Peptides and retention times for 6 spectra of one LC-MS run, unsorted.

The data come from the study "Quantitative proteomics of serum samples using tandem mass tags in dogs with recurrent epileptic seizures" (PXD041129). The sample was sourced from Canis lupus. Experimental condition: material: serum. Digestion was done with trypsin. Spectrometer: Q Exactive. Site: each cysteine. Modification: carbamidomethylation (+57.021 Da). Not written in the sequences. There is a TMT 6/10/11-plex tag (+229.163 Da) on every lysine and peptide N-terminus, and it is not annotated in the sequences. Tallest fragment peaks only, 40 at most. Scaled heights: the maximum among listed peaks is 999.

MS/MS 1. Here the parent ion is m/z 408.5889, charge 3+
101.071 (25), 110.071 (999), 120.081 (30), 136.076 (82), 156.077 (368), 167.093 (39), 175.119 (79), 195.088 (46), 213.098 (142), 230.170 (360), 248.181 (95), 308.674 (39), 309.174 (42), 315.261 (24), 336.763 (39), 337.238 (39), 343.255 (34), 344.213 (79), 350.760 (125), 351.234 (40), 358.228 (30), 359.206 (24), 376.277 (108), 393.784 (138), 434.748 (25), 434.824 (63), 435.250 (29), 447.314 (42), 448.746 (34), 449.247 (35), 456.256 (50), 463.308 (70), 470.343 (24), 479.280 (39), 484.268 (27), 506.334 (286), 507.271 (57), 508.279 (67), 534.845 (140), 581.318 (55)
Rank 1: LKPVDGH (strong, 90%)
Fragment matches: y_1 (156.08), y_2 (213.10), b_1 (343.26), b_2 2+ (350.76), b_5 2+ (506.33), b_6 2+ (534.85), y_2-H2O (195.09), a_1 (315.26), imm. H (110.07), intact tag (230.17)
Recorded at 46.8 min

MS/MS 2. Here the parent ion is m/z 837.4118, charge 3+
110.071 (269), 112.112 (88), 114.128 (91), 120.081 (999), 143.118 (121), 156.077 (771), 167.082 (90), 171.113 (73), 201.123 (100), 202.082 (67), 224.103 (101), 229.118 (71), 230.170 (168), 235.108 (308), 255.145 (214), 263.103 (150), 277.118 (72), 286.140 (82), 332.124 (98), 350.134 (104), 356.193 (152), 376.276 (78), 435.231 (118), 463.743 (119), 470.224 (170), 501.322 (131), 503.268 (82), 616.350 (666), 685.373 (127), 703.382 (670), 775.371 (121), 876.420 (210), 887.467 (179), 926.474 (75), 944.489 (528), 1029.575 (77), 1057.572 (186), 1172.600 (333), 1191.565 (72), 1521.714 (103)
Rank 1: TGLDSPSGIDFSDITANSFTVH (very strong, 99%)
Fragment matches: y_1 (156.08), y_2 (255.15), y_3 (356.19), y_7 (775.37), y_8 (876.42), y_11 (1191.57), b_3 (501.32), b_4 (616.35), b_5 (703.38), b_7 (887.47), b_8 (944.49), b_9 (1057.57), b_10 (1172.60), b_13 (1521.71), b_5-H2O (685.37), b_8-H2O (926.47), a_9 (1029.58), int(GL-CO) (143.12), int(GL) (171.11), int(TV) (201.12), int(NS) (202.08), int(LD) (229.12), int(FS) (235.11), int(DF) (263.10), int(GLD) (286.14), int(DFS-H2O) (332.12), int(DFS) (350.13), int(PSGID) (470.22), imm. H (110.07), imm. F (120.08), intact tag (230.17)
Recorded at 94.8 min

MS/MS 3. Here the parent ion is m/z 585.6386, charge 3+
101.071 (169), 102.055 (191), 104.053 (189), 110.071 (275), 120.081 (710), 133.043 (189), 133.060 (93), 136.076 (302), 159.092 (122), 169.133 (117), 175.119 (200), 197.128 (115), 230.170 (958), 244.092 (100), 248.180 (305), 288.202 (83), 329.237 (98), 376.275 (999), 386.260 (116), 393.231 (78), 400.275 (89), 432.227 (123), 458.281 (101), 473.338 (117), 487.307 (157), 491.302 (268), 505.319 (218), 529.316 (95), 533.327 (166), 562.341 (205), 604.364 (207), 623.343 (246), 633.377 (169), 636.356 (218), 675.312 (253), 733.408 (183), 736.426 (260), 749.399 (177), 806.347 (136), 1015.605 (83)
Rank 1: SN[Deamidated]QDMLTVMEK (strong, 95%)
Fragment matches: y_1 (376.28), y_2 (505.32), y_3 (636.36), b_2 (432.23), b_4 (675.31), b_5 (806.35), y_2-H2O (487.31), imm. Q (101.07), imm. E (102.06), imm. M (104.05), intact tag (230.17)
Recorded at 78.5 min

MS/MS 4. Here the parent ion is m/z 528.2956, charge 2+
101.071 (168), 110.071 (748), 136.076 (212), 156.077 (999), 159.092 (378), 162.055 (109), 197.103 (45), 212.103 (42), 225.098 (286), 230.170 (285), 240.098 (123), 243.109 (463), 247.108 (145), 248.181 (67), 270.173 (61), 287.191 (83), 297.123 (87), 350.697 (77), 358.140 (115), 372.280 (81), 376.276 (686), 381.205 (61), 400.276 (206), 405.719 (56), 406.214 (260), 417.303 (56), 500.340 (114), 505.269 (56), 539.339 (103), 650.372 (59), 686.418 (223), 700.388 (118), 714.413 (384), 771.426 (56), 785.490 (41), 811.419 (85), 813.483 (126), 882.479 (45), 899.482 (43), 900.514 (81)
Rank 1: GLQWVSH (strong, 95%)
Fragment matches: y_1 (156.08), y_2 (243.11), b_1 (287.19), b_2 (400.28), b_4 (714.41), b_5 (813.48), b_6 (900.51), y_2-H2O (225.10), a_2 (372.28), a_3 (500.34), a_4 (686.42), a_5 (785.49), imm. Q (101.07), imm. H (110.07), imm. W (159.09), intact tag (230.17)
Recorded at 65.7 min

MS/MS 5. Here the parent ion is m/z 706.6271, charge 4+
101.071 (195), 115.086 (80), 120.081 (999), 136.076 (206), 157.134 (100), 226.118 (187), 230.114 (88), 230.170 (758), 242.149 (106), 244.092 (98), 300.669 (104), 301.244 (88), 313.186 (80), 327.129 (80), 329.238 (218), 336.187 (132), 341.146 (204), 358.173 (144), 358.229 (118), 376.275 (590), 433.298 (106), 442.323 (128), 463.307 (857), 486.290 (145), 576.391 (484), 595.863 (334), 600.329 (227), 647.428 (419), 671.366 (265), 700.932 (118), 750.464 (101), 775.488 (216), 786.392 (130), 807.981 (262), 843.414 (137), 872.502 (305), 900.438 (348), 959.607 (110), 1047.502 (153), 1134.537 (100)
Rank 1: QQNAN[Deamidated]GGFSSTQDTVVALQALSK (very strong, 99%)
Fragment matches: y_1 (376.28), y_2 (463.31), y_3 (576.39), y_4 (647.43), y_5 (775.49), y_7 (959.61), b_1 (358.23), b_2 (486.29), b_3 (600.33), b_4 (671.37), b_5 (786.39), b_6 (843.41), b_7 (900.44), b_8 (1047.50), b_9 (1134.54), int(TQ) (230.11), int(LQ) (242.15), int(QD) (244.09), int(ALQ) (313.19), imm. Q (101.07), imm. F (120.08), intact tag (230.17)
Recorded at 87.8 min

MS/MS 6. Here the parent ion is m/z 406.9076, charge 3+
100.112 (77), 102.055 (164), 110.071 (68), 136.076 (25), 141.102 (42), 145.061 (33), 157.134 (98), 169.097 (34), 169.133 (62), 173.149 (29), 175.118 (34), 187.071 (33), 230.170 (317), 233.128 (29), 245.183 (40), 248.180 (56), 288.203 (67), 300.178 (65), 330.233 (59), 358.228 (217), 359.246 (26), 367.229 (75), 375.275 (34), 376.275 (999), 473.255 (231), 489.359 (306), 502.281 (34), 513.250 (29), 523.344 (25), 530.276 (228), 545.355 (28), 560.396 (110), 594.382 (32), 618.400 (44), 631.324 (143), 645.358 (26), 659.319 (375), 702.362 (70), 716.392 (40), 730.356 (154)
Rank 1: QN[Deamidated]GEALK (very strong, 99%)
Fragment matches: y_1 (376.28), y_2 (489.36), y_2 2+ (245.18), y_3 (560.40), b_1 (358.23), b_2 (473.26), b_3 (530.28), b_4 (659.32), b_5 (730.36), y_1-NH3 (359.25), b_3-NH3 (513.25), a_1 (330.23), a_3 (502.28), a_4 (631.32), a_5 (702.36), int(GE) (187.07), imm. E (102.06), intact tag (230.17)
Recorded at 49.5 min